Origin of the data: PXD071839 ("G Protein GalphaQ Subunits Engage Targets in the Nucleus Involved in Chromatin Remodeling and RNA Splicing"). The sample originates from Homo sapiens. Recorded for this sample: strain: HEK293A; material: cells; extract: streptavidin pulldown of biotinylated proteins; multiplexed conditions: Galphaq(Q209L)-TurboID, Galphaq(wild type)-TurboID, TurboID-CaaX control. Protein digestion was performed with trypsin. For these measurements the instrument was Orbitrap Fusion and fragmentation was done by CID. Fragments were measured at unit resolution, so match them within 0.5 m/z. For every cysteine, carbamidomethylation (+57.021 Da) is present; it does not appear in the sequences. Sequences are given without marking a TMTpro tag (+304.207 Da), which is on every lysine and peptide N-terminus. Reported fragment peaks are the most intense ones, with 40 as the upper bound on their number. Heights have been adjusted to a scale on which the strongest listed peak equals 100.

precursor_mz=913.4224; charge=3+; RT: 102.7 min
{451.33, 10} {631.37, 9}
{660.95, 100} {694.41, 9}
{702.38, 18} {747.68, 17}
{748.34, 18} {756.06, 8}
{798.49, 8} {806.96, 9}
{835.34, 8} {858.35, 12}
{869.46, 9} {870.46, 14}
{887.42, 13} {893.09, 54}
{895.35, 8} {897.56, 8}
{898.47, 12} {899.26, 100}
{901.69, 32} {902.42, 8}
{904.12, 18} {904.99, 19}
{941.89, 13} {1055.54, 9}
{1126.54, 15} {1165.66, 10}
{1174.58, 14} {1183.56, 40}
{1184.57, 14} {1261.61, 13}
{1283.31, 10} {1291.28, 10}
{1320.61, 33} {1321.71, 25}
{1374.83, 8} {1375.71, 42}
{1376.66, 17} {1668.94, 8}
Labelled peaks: y8 (694.41); y10 (898.47); y14 (1126.54); y15 (1183.56); y16 (1320.61); y16(2+) (660.95); b6(2+) (451.33); b8 (1174.58); b9 (1261.61); b9(2+) (631.37); b12(2+) (806.96); b13(2+) (835.34); y15 iso1 (1184.57); y16 iso1 (1321.71)
Candidate sequences: {"STSSFSCLSR(+0.98)HGGGGGGFGGGGFGSR": "40%"}
Neutral mass: 2737.245 Da